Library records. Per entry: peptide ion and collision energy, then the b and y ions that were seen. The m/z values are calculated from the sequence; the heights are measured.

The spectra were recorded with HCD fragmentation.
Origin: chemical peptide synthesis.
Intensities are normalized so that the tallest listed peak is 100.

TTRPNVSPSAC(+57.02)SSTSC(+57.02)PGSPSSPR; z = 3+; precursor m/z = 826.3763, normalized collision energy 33
- 1693.727:3.4% <b16>
- 1466.600:2.7% <y14>
- 1345.616:3.5% <b13>
- 1306.569:5.2% <y13>
- 1219.537:6.3% <y12>
- 1171.552:3.9% <b11>
- 1132.505:8.2% <y11>
- 1031.458:22.4% <y10>
- 1011.522:19.4% <b10>
- 944.425:20.5% <y9>
- 940.485:5.9% <b9>
- 784.395:100.0% <y8>
- 767.352:4.7% <b15 2+>
- 756.400:26.0% <b7>
- 687.342:11.7% <y7>
- 669.368:11.4% <b6>
- 630.321:6.5% <y6>
- 629.796:2.2% <b12 2+>
- 586.280:5.0% <b11 2+>
- 543.289:34.2% <y5>
- 506.265:5.6% <b10 2+>
- 472.716:4.0% <y9 2+>
- 446.236:3.1% <y4>
- 392.701:15.2% <y8 2+>
- 359.204:9.0% <y3>
- 272.172:5.9% <y2>
- 272.148:2.5% <y5 2+>

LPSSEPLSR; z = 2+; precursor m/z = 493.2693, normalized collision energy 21
- 872.447:5.2% <y8>
- 811.420:0.2% <b8>
- 775.394:22.0% <y7>
- 724.388:0.3% <b7>
- 688.362:4.6% <y6>
- 601.330:2.5% <y5>
- 514.251:6.3% <b5>
- 472.288:12.5% <y4>
- 436.727:100.0% <y8 2+>
- 388.201:2.8% <y7 2+>
- 385.208:1.0% <b4>
- 375.235:0.2% <y3>
- 301.169:0.2% <y5 2+>
- 298.176:2.7% <b3>
- 262.151:0.6% <y2>
- 236.648:0.3% <y4 2+>
- 211.144:11.3% <b2>
- 175.119:0.6% <y1>

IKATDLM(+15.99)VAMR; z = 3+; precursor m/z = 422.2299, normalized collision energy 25
- 1023.496:0.4% <y9>
- 959.523:0.4% <b9>
- 952.459:0.3% <y8>
- 888.486:1.9% <b8>
- 851.411:2.2% <y7>
- 789.417:12.8% <b7>
- 736.384:1.7% <y6>
- 642.382:33.5% <b6>
- 623.300:17.3% <y5>
- 576.299:16.0% <y10 2+>
- 529.298:22.6% <b5>
- 476.733:0.9% <y8 2+>
- 476.265:100.0% <y4>
- 426.209:1.6% <y7 2+>
- 414.271:1.4% <b4>
- 395.212:13.2% <b7 2+>
- 377.197:72.7% <y3>
- 368.696:7.1% <y6 2+>
- 321.695:5.0% <b6 2+>
- 313.223:1.0% <b3>
- 312.154:11.7% <y5 2+>
- 306.159:16.3% <y2>
- 265.153:1.8% <b5 2+>
- 242.186:6.5% <b2>
- 238.636:3.4% <y4 2+>
- 189.102:0.5% <y3 2+>
- 175.119:9.8% <y1>

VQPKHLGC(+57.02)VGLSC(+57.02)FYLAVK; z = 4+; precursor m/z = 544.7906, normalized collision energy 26
- 1100.581:2.9% <y9>
- 987.497:13.5% <y8>
- 900.465:25.9% <y7>
- 873.926:10.1% <b15 2+>
- 792.395:16.9% <b14 2+>
- 740.434:93.1% <y6>
- 718.860:31.5% <b13 2+>
- 650.343:6.9% <y17 3+>
- 638.845:31.3% <b12 2+>
- 595.329:45.7% <b11 2+>
- 593.366:100.0% <y5>
- 538.787:58.5% <b10 2+>
- 510.276:7.0% <b9 2+>
- 494.252:8.7% <y8 2+>
- 460.742:5.0% <b8 2+>
- 450.736:17.1% <y7 2+>
- 430.302:47.6% <y4>
- 426.233:11.3% <b12 3+>
- 370.721:10.8% <y6 2+>
- 359.527:5.1% <b10 3+>
- 317.218:20.1% <y3>
- 297.186:7.2% <y5 2+>
- 246.181:11.9% <y2>
- 228.134:87.5% <b2>
- 147.113:15.9% <y1>

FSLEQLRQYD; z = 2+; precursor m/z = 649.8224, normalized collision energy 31
- 1151.569:51.3% <y9>
- 1064.537:67.1% <y8>
- 1002.537:20.1% <b8>
- 951.453:100.0% <y7>
- 874.478:19.0% <b7>
- 822.410:74.3% <y6>
- 694.352:47.6% <y5>
- 605.293:2.9% <b5>
- 581.268:47.0% <y4>
- 532.772:4.1% <y8 2+>
- 501.772:2.9% <b8 2+>
- 477.234:6.8% <b4>
- 437.743:2.6% <b7 2+>
- 425.167:3.2% <y3>
- 348.192:3.3% <b3>
- 297.108:14.1% <y2>
- 235.108:34.9% <b2>
- 134.045:7.0% <y1>

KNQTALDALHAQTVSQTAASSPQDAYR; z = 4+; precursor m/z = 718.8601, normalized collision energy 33
- 1092.580:4.1% <b10>
- 1065.496:12.6% <y10>
- 994.459:41.7% <y9>
- 955.521:8.0% <b9>
- 939.987:3.3% <b18 2+>
- 923.422:53.1% <y8>
- 904.469:14.2% <b17 2+>
- 853.945:21.5% <b16 2+>
- 842.437:8.0% <b8>
- 836.390:34.5% <y7>
- 789.915:28.4% <b15 2+>
- 777.384:2.8% <y22 3+>
- 771.400:7.8% <b7>
- 749.358:100.0% <y6>
- 746.399:49.0% <b14 2+>
- 696.865:38.7% <b13 2+>
- 679.684:2.7% <b20 3+>
- 652.305:11.5% <y5>
- 646.341:24.6% <b12 2+>
- 603.315:14.1% <b17 3+>
- 582.312:8.5% <b11 2+>
- 546.793:8.6% <b10 2+>
- 543.289:2.2% <b5>
- 526.946:7.3% <b15 3+>
- 524.246:14.4% <y4>
- 464.913:3.1% <b13 3+>
- 418.698:11.1% <y7 2+>
- 409.219:21.6% <y3>
- 375.182:45.9% <y6 2+>
- 338.182:5.7% <y2>
- 175.119:15.8% <y1>

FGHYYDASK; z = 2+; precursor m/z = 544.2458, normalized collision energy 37
- 940.416:4.0% <y8>
- 883.394:4.0% <y7>
- 854.347:4.2% <b7>
- 783.310:9.8% <b6>
- 746.336:48.3% <y6>
- 668.283:4.9% <b5>
- 583.272:32.1% <y5>
- 505.219:14.1% <b4>
- 470.712:18.9% <y8 2+>
- 442.201:31.3% <y7 2+>
- 427.677:0.6% <b7 2+>
- 420.209:28.6% <y4>
- 392.158:5.0% <b6 2+>
- 342.156:100.0% <b3>
- 305.182:69.3% <y3>
- 234.145:75.7% <y2>
- 205.097:6.3% <b2>
- 147.113:70.6% <y1>

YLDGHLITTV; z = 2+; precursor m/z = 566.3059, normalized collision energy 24
- 1014.525:46.8% <b9>
- 968.541:13.3% <y9>
- 913.478:92.1% <b8>
- 855.457:70.9% <y8>
- 812.430:100.0% <b7>
- 740.430:5.6% <y7>
- 699.346:26.6% <b6>
- 683.409:1.1% <y6>
- 586.262:8.3% <b5>
- 507.766:28.4% <b9 2+>
- 457.243:9.3% <b8 2+>
- 433.266:2.6% <y4>
- 406.719:3.8% <b7 2+>
- 392.182:5.2% <b3>
- 320.182:39.6% <y3>
- 277.155:36.9% <b2>
- 219.134:99.5% <y2>
- 118.086:41.4% <y1>

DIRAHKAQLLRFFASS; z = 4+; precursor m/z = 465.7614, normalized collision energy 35
- 834.478:14.0% <b14 2+>
- 798.960:19.6% <b13 2+>
- 792.448:1.6% <b7>
- 725.425:9.0% <b12 2+>
- 721.410:3.6% <b6>
- 651.891:4.2% <b11 2+>
- 593.315:22.4% <b5>
- 585.665:15.8% <b15 3+>
- 573.841:1.6% <b10 2+>
- 570.314:4.0% <y10 2+>
- 556.655:61.5% <b14 3+>
- 532.976:73.1% <b13 3+>
- 517.299:9.3% <b9 2+>
- 483.953:31.5% <b12 3+>
- 460.757:8.5% <b8 2+>
- 456.257:3.9% <b4>
- 434.930:33.4% <b11 3+>
- 423.243:1.1% <y11 3+>
- 396.727:37.6% <b7 2+>
- 385.219:4.1% <b3>
- 361.209:60.2% <b6 2+>
- 345.202:0.5% <b9 3+>
- 297.161:6.7% <b5 2+>
- 229.118:3.0% <b2>
- 193.082:36.6% <y2>
- 106.050:100.0% <y1>

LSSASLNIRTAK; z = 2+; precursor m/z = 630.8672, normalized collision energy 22
- 1147.643:6.3% <y11>
- 1114.621:29.3% <b11>
- 1060.611:27.3% <y10>
- 1043.584:8.4% <b10>
- 973.579:12.6% <y9>
- 942.537:8.9% <b9>
- 902.542:50.1% <y8>
- 815.510:23.0% <y7>
- 786.436:5.4% <b8>
- 702.426:35.4% <y6>
- 673.352:3.5% <b7>
- 588.383:10.9% <y5>
- 574.325:70.9% <y11 2+>
- 559.309:5.7% <b6>
- 557.814:6.9% <b11 2+>
- 530.809:100.0% <y10 2+>
- 522.296:8.2% <b10 2+>
- 487.293:14.0% <y9 2+>
- 475.299:21.8% <y4>
- 451.775:3.0% <y8 2+>
- 446.225:5.8% <b5>
- 359.193:5.2% <b4>
- 319.198:11.2% <y3>
- 288.155:4.9% <b3>
- 218.150:4.6% <y2>
- 201.123:22.0% <b2>
- 147.113:21.3% <y1>

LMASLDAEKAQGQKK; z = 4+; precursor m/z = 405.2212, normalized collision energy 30
- 1102.585:5.2% <y10>
- 987.558:3.1% <y9>
- 916.521:6.4% <y8>
- 787.478:15.2% <y7>
- 687.373:31.5% <y13 2+>
- 659.383:29.6% <y6>
- 651.854:54.4% <y12 2+>
- 608.338:33.4% <y11 2+>
- 588.346:10.9% <y5>
- 551.796:100.0% <y10 2+>
- 494.283:50.0% <y9 2+>
- 460.288:15.3% <y4>
- 458.764:17.8% <y8 2+>
- 434.905:3.7% <y12 3+>
- 403.201:6.3% <b4>
- 394.243:19.4% <y7 2+>
- 330.195:5.1% <y6 2+>
- 329.858:3.5% <y9 3+>
- 275.208:14.7% <y2>
- 245.132:18.4% <b2>
- 147.113:40.9% <y1>